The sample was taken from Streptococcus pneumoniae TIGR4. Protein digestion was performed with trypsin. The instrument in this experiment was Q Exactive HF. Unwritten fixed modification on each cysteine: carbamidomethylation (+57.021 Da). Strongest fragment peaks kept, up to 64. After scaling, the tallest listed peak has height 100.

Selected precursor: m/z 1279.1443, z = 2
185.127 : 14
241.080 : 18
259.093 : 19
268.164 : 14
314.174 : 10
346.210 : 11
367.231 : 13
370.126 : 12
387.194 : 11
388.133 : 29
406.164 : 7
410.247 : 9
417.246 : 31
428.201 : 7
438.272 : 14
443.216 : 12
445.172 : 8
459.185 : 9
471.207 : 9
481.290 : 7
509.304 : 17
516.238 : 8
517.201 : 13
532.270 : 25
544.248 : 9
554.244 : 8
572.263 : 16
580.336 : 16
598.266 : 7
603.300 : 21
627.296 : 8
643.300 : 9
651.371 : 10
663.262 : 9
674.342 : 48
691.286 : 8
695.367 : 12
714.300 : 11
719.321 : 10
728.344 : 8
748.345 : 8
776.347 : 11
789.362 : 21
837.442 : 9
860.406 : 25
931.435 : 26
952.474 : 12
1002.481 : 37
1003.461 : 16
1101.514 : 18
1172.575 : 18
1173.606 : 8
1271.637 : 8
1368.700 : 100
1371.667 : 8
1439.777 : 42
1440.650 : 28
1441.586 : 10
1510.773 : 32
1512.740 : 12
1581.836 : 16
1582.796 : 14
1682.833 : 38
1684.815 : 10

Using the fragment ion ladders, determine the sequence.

The 2+ precursor ion, m/z 1279.1443, has neutral mass 2556.274 Da.

Here is the y series, read from the C-terminus and starting from water plus a proton (19.018):
y? 346.210: +327.192 = a gap that this step does not resolve
y? 417.246: +71.036 = A
y? 532.270: +115.024 = D
y? 603.300: +71.030 = A
y? 674.342: +71.042 = A
y? 789.362: +115.020 = D
y? 860.406: +71.044 = A
y? 931.435: +71.029 = A
y? 1002.481: +71.046 = A
y? 1172.575: +170.094 = maybe A + V, or G + L/I; order not shown
y? 1271.637: +99.062 = V
y? 1368.700: +97.063 = P
y? 1510.773: +142.073 = a mass that would fit A + A
The last y ion falls 1046.51 short of MH+, which corresponds to a gap that this step does not resolve

The b series is read from the N-terminus and starts from a proton (1.007):
b2 185.127: +184.120 = maybe A + L/I; order not shown
b3 314.174: +129.047 = E
b4 443.216: +129.042 = E
b5 572.263: +129.047 = E
b6 719.321: +147.058 = F
b7 776.347: +57.026 = G

From b 776.347, y 1510.773 and the neutral mass: 271.17 = a gap that this step does not resolve

From these steps alone: (184.120 Da)EEEFG(271.17 Da)(142.073 Da)PV(170.094 Da)AAADAADA(327.192 Da).

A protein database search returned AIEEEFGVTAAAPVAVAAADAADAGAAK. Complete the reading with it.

- AI: calculated 184.121, observed 184.120
- VTA: calculated 271.153, observed 271.17
- AA: calculated 142.074, observed 142.073
- AV: calculated 170.106, observed 170.094
- GAAK: calculated 327.191, observed 327.192
Its calculated mass is 2556.271 Da, and the precursor gives 2556.274.

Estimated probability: 99%
Marked peaks: {"y4": 346.210, "y5 +A": 417.246, "y6 +D": 532.270, "y7 +A": 603.300, "y8 +A": 674.342, "y9 +D": 789.362, "y10 +A": 860.406, "y11 +A": 931.435, "y12 +A": 1002.481, "y14 +AV": 1172.575, "y15 +V": 1271.637, "y16 +P": 1368.700, "y17 +A": 1439.777, "y18 +A": 1510.773, "y19 +A": 1581.836, "y20 +T": 1682.833, "b2 +AI": 185.127, "b3 +E": 314.174, "b4 +E": 443.216, "b5 +E": 572.263, "b6 +F": 719.321, "b7 +G": 776.347, "b5-H2O": 554.244, "a7": 748.345, "internal EE-H2O": 241.080, "internal EE": 259.093, "internal APV": 268.164, "internal PVAV": 367.231, "internal EEE": 388.133, "internal PVAVA": 438.272, "internal PVAVAA": 509.304}